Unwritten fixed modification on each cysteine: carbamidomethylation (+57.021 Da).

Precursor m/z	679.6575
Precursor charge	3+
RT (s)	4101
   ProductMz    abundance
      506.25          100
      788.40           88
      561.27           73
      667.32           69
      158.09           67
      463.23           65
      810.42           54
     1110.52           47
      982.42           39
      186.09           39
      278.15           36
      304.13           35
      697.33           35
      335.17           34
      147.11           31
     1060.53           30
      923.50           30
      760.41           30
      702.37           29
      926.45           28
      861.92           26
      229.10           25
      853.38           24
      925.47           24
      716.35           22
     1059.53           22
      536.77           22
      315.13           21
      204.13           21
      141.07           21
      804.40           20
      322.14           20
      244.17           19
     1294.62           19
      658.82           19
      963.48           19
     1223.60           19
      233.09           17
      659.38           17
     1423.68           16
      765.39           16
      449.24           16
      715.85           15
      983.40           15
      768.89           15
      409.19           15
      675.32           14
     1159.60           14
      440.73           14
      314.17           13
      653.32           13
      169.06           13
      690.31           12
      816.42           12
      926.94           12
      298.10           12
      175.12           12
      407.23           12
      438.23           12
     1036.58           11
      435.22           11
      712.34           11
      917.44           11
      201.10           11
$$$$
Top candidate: NAEN(+0.98)AIEALKEYEPEMGK, probable; else NAENAIEALKEYEPEMGK with an M+1 precursor, unlikely
Modified residues: deamidation on N4 | Elemental formula: C87H137N21O33S | Error: +4.8 ppm | Bond coverage: 15 of 17 | Stretches of unproven order: N1-A2, P14-E15
Fragment assignments, taking the likeliest candidate: 147.11 y1; 204.13 y2; 335.17 y3; 561.27 y5; 690.31 y6; 853.38 y7; 982.42 y8; 1110.52 y9; 1223.60 y10; 1294.62 y11; 1423.68 y12; 712.34 y12++; 768.89 y13++; 804.40 y14++; 861.92 y15++; 926.45 y16++; 186.09 b2; 315.13 b3; 917.44 y16-H2O++; 169.06 b2-NH3; 298.10 b3-NH3; 158.09 a2; 314.17 int AIE

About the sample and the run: Sampled organism(s): Mus musculus. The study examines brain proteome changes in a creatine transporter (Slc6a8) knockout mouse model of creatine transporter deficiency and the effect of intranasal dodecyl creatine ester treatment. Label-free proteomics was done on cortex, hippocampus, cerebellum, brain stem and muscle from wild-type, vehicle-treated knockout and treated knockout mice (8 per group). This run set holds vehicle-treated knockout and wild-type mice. Protease: trypsin. Measured on Q Exactive HF (HCD).